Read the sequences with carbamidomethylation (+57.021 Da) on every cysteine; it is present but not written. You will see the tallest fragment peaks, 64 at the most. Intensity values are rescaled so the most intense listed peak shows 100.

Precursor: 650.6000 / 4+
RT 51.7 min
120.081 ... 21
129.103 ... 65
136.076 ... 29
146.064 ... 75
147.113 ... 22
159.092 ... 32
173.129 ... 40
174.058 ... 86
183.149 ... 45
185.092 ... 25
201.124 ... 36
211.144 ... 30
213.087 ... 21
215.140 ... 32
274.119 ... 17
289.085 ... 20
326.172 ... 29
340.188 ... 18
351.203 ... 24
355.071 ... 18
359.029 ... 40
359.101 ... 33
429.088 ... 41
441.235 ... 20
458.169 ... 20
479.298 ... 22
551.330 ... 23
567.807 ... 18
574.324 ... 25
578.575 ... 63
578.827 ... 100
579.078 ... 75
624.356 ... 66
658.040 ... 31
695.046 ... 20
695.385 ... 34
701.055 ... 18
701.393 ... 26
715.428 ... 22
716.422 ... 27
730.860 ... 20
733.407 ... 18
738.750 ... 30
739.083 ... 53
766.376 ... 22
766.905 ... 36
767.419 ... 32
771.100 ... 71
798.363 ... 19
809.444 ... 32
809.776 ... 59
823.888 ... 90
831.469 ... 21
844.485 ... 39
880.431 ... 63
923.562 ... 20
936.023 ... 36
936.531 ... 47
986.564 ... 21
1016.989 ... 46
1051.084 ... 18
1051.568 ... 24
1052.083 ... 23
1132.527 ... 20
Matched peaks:
ion	m/z
y1 +K	147.113
y3 +FG	351.203
y4 +K	479.298
y6 +HV	715.428
y9++ +YQQ	567.807
y10++ +L	624.356
y17++	986.564
y17+++	658.040
y18++ +E	1051.084
y18+++	701.055
y19+++ +L	738.750
y20+++ +P	771.100
y20++++	578.575
y21+++ +D	809.444
b1 +[+42.0106]-M	174.058
b2 +D	289.085
y1-H2O	129.103
a1	146.064
int DPL	326.172
int PLE	340.188
int PLET	441.235
immonium F	120.081
immonium Y	136.076
y20++++ isotope	578.827
y20++++ 2nd isotope	579.078
y18+++ isotope	701.393
y19+++ isotope	739.083
y21+++ isotope	809.776
ID: [+42.0106]-MDPLETPIKDGILYQQHVKFGK, confident
Modifications: acetylation on the N-terminus | Elemental formula: C119H187N29O34S | Monoisotopic mass: 2598.3516 Da | Source protein: Docking protein 3 (DOK3, Q7L591) | Organism: Homo sapiens | Precursor neutral mass: 2598.371 Da | Stretches of unproven order: T6-I12, Y14-Q16, H17-V18, F20-G21

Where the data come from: The material is from Homo sapiens. Fragmentation = HCD.